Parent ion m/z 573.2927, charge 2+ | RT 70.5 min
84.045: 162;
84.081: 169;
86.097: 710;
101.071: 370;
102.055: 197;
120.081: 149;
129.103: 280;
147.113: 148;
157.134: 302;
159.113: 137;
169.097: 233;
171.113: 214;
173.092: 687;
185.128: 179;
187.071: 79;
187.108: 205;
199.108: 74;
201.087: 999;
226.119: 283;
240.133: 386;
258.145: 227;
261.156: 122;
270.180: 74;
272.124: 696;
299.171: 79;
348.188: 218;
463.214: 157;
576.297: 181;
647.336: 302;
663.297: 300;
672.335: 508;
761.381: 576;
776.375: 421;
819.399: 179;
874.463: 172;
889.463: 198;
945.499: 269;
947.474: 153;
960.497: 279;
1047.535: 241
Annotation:
- 147.113: y1
- 348.188: y4
- 463.214: y5
- 576.297: y6
- 647.336: y7
- 761.381: y8
- 874.463: y9
- 945.499: y10
- 201.087: b2
- 272.124: b3
- 129.103: y1-H2O
- 173.092: a2
- 157.134: int AL-CO
- 185.128: int AL
- 299.171: int ALN
- 84.045: Imm-E-H2O
- 84.081: Imm-K-NH3
- 86.097: Imm-L/I
- 102.055: Imm-E
Top hit: AEALNALDGGSK (confident)
Mods: none; Bond coverage: 8 of 11; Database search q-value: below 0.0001; Source protein: Peptidase M16 N-terminal domain-containing protein (THAPSDRAFT_23111, B8C5T0); Position in protein: 348-359; Precursor neutral mass: 1144.571 Da; Order taken from the database: A1-E2, G9-S11

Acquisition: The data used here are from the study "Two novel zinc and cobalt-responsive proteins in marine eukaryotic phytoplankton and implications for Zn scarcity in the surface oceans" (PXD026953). Recorded for this sample: organism: Thalassiosira pseudonana; strain: CCMP1335; material: whole cells; treatment: zinc added (no cobalt); time: log phase; medium: EDTA-buffered trace metal seawater medium. Cleaved with trypsin. Acquisition was done on Q Exactive.